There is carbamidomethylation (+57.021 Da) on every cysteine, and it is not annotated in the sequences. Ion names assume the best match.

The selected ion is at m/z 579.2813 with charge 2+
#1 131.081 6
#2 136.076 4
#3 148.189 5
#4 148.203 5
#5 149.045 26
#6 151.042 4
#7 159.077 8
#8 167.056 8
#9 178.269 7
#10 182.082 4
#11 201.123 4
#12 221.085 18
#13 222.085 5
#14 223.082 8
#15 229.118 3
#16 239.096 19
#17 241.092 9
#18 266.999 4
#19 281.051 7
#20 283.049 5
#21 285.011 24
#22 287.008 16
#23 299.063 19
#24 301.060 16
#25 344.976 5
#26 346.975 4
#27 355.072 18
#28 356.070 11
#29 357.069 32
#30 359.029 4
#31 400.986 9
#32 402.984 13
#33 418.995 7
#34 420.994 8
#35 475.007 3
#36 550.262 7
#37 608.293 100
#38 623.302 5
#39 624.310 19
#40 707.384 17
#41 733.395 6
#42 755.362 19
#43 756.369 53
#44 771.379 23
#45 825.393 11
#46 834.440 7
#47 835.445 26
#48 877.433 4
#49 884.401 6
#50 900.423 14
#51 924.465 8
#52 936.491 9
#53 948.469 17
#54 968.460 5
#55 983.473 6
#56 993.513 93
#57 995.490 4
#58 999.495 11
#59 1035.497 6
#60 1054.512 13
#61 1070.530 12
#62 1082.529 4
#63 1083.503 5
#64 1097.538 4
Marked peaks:
131.081	a2
136.076	Y immonium
159.077	b2
182.082	y1
201.123	int(VE-CO)
223.082	z2
229.118	int(VE)
608.293	z5
624.310	y5
707.384	c6
755.362	z6
756.369	z6+H
771.379	y6
834.440	c7-H
835.445	c7
884.401	z7
900.423	y7
936.491	c8
983.473	z8
993.513	c9
999.495	y8
1054.512	z9
1070.530	y9
Shortlist:
1. SAVEFRQTGY (0.99)
Mods: none
Mass error: -2.8 ppm
Explained intensity: 54%
Cleavages seen: 9 of 9
Neutral mass: 1156.548 Da
Stretches of unproven order: none

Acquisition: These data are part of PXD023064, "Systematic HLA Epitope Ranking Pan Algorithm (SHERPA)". The sample originates from Homo sapiens. Take into account that no protease digestion was applied to these peptides. Precursors were fragmented using EThcD; instrument: Orbitrap Fusion Lumos.